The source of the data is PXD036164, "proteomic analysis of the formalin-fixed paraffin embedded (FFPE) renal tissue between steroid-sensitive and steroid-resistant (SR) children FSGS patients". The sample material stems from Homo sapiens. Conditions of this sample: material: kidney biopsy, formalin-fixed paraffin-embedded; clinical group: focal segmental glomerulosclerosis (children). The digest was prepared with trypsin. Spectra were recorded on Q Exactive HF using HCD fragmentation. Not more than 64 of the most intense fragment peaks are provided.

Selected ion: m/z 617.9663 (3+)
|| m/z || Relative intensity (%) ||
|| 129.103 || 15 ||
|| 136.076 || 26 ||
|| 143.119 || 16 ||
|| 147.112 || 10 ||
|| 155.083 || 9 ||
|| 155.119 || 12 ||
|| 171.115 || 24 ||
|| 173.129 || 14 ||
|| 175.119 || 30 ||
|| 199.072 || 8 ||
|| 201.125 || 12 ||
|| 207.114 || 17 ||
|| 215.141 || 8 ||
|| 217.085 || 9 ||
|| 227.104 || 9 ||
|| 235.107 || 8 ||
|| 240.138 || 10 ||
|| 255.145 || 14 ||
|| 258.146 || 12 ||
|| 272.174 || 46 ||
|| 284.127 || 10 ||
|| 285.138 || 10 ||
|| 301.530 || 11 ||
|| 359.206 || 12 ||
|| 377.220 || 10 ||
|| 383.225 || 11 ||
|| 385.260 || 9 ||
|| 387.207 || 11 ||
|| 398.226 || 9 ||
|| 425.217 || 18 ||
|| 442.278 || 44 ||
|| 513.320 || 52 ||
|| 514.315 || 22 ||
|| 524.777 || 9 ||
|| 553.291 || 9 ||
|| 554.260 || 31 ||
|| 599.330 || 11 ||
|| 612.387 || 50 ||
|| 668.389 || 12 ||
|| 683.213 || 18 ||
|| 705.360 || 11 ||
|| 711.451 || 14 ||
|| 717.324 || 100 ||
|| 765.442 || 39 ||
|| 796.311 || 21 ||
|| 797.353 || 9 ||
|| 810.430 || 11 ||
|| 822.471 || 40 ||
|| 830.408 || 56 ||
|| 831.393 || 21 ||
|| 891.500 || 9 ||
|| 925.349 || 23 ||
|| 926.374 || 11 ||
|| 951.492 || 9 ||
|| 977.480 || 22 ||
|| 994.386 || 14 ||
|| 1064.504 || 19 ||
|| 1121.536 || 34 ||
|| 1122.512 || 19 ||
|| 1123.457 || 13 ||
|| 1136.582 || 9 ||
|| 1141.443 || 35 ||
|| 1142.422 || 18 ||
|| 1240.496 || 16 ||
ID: no confident match
Precursor neutral mass: 1850.877 Da